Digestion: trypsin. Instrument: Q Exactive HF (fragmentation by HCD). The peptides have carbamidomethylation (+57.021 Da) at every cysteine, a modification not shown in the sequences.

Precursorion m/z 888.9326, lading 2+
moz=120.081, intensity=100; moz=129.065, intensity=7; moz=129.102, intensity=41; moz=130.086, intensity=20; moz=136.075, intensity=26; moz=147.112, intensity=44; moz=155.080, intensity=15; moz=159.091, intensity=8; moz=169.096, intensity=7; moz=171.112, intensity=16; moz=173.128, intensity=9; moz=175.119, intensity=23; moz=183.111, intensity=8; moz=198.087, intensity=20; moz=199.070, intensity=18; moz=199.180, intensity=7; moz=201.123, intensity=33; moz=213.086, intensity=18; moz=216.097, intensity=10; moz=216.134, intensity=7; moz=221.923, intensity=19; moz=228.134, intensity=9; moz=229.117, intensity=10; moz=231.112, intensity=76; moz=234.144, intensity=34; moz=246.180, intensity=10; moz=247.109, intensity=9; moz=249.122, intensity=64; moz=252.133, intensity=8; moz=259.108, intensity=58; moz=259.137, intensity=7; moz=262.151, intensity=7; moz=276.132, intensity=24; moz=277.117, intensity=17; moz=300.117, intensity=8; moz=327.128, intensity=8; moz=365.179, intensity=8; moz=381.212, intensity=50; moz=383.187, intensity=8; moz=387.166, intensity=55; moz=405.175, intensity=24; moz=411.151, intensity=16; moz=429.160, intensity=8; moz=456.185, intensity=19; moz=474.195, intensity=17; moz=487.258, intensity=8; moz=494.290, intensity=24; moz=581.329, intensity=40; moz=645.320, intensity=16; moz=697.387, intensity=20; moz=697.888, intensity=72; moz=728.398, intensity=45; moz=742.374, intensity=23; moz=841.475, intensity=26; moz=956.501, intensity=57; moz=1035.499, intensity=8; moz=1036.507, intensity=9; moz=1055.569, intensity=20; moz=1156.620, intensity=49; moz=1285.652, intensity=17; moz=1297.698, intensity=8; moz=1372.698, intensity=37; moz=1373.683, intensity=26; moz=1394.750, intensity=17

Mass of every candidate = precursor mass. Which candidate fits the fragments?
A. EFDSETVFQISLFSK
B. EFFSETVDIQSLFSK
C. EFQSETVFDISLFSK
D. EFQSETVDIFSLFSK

Choice D, EFQSETVDIFSLFSK. Per candidate, the matched b and y ions number 6 for A, 6 for B, 12 for C and 14 for D.

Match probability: 99%
Peak annotations: 147.112 (y1 +K); 234.144 (y2 +S); 381.212 (y3 +F); 494.290 (y4 +L); 581.329 (y5 +S); 728.398 (y6 +F); 841.475 (y7 +I); 956.501 (y8 +D); 1055.569 (y9 +V); 1156.620 (y10 +T); 1285.652 (y11 +E); 1372.698 (y12 +S); 277.117 (b2 +EF); 405.175 (b3 +Q); 129.102 (y1-H2O); 130.086 (y1-NH3); 216.134 (y2-H2O); 742.374 (y13-NH3²⁺); 259.108 (b2-H2O); 387.166 (b3-H2O); 474.195 (b4-H2O); 249.122 (a2); 173.128 (internal TV-CO); 183.111 (internal TV-H2O); 198.087 (internal QS-H2O); 201.123 (internal TV); 216.097 (internal QS); 229.117 (internal DI); 276.132 (internal FQ); 120.081 (F immonium)